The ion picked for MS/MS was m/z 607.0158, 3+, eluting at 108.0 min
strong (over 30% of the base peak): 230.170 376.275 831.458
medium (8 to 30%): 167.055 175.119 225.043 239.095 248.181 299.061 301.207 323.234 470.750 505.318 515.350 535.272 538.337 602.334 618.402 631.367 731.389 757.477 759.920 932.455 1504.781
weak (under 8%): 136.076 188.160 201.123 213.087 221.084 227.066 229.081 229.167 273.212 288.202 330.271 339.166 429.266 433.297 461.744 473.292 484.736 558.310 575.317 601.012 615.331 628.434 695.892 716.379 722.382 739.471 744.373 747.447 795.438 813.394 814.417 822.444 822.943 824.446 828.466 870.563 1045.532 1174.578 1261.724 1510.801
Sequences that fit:
1. [+229.1629]-AQEGESTLEIRK[+229.1629], very high, 99%
Monoisotopic mass: 1818.0253 Da | Error: +0.2 ppm | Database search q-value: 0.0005 | Protein's organism: Homo sapiens
Explained peaks: 230.170 tag ion; 273.212 a_1; 301.207 b_1; 323.234 y_3++; 376.275 y_1; 429.266 b_2; 515.350 y_2-NH3; 538.337 y_7++; 558.310 b_3; 601.012 precursor-H2O+++; 615.331 b_4; 628.434 y_3-NH3; 631.367 y_9++; 695.892 y_10++; 716.379 a_5; 722.382 b_11++; 744.373 b_5; 757.477 y_4-NH3; 759.920 y_11++; 813.394 b_6-H2O; 870.563 y_5-NH3; 932.455 b_7; 1045.532 b_8; 1174.578 b_9; 1261.724 y_9

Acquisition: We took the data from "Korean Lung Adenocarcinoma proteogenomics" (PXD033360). Biological source: Homo sapiens. The sample: material: lung tissue; clinical group: never-smoker lung adenocarcinoma without EGFR or ALK alteration; extract: tryptic peptides, high-pH reversed-phase fraction, global proteome; fraction: 7. Protease used: trypsin. Measured on Q Exactive (HCD).